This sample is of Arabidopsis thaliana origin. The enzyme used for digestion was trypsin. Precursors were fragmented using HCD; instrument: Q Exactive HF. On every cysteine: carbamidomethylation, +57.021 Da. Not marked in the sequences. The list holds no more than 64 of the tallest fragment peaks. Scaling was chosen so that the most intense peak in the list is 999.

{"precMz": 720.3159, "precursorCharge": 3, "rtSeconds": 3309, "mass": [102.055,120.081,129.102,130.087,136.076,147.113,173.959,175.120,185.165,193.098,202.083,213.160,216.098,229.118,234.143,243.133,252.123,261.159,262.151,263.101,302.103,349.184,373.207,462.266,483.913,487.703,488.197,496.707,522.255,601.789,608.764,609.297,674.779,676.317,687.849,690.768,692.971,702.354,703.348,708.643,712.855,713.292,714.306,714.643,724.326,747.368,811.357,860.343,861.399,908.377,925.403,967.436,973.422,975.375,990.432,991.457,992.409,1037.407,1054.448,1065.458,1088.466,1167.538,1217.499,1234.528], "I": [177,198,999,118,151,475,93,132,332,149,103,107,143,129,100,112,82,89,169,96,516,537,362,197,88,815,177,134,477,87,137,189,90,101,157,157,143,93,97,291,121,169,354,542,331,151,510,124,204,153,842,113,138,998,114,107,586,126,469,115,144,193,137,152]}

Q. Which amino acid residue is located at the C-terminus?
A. Arginine (R)

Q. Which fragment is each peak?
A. y1 +R 175.120, y2 +S 262.151, y3 +S 349.184, y4 +L 462.266, y5 +M[+15.9949] 609.297, y6 +D 724.326, y7 +S 811.357, y8 +N 925.403, y9 +E 1054.448, y10 +I 1167.538, b2 +QS 216.098, b9 992.409, b9^2 496.707, b11 +IE 1234.528, b12^2 +N 674.779, y8-NH3 908.377, y9-NH3 1037.407, b7-NH3 713.292, b8-NH3 860.343, b9-NH3 975.375, b9-H2O^2 487.703, b9-NH3^2 488.197, b10-NH3 1088.466, b11-NH3 1217.499, b11-H2O^2 608.764, prec-H2O^3 714.306, prec-NH3^3 714.643, NS internal 202.083, DI internal 229.118, IE internal 243.133, DF internal 263.101, imm. E 102.055, imm. F 120.081

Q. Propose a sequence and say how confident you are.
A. QSGGREDFDIENSDM[+15.9949]LSSR
ID confidence: 99%

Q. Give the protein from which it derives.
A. Rho-N domain-containing protein 1, chloroplastic (RHON1, Q94K75), residues 89 to 107 (shared; other genes: 2).

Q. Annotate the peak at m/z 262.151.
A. The m/z 262.151 peak is y2, meaning the last 2 residues (SR), charge 1+.